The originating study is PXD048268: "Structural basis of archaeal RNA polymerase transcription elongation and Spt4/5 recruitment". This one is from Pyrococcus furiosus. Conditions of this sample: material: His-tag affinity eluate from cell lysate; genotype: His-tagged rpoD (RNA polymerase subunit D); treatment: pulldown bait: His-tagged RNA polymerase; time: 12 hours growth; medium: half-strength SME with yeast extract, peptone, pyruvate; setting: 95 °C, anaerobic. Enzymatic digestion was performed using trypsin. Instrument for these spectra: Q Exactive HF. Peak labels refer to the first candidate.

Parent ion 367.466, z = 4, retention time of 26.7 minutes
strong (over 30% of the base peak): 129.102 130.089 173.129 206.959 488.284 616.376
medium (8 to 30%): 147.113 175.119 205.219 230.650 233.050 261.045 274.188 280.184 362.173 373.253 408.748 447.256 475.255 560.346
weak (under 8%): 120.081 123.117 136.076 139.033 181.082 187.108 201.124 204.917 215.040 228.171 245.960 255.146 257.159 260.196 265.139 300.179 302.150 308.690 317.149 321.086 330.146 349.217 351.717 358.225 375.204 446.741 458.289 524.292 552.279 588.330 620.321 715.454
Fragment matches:
immonium Y	136.076
y1	175.119
y2-17	257.159
y2	274.188
y5-17^2	300.179
y5^2	308.690
y6-18^2	349.217
y6^2	358.225
y3	373.253
b3-64	375.204
y7^2	408.748
y8^2	458.289
y4	488.284
a4	524.292
b4	552.279
b10-18^2	588.330
y5	616.376
y6	715.454
Peptide: M[+15.9949]YKIVTVKDVVR
P(correct): 99%
Runners-up: none
Chemical formula: C66H115N17O18S; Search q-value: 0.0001; Source protein: DNA-directed RNA polymerase subunit Rpo7 (rpo7, Q8U439); Position in protein: 1-12; Order not fixed by the main ion series: M1-I4